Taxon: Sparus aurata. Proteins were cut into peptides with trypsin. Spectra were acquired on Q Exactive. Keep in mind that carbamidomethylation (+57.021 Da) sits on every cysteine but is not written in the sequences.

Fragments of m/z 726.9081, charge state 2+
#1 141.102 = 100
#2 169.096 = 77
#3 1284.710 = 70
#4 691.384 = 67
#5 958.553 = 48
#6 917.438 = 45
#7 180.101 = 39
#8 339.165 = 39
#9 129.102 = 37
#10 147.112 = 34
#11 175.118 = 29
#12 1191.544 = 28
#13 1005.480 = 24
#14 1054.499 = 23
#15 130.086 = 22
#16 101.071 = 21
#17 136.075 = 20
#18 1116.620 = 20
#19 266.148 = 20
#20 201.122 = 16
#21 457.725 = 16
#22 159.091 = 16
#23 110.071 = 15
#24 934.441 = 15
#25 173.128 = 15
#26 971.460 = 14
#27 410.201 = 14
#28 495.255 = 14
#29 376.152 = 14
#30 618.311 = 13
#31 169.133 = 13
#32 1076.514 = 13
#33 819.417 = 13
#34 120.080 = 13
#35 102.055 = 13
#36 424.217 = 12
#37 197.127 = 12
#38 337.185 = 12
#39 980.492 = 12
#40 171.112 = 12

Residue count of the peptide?
Residue count: 15.

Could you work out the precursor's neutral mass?
The neutral mass is 1451.802 Da, from (m/z − 1.00728) × 2.

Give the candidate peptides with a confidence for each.
APPASAPVQTSVSLK
P(correct): 0.99

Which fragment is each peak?
y1 (147.11), y9 (958.55), y11 (1116.62), y13 (1284.71), b2 (169.10), b3 (266.15), b4 (337.19), b5 (424.22), b6 (495.26), y1-H2O (129.10), y1-NH3 (130.09), a2 (141.10), internal PV-CO (169.13), internal SL-CO (173.13), internal PV (197.13), internal SL (201.12), Imm-Q (101.07)

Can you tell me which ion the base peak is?
That's a2 at m/z 141.102, in other words the first 2 residues (AP), charge 1+, minus CO.

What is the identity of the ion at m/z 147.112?
Ion y1 is the peak at m/z 147.112: the last residue (K), charge 1+.

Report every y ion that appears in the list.
y1, y9, y11 and y13.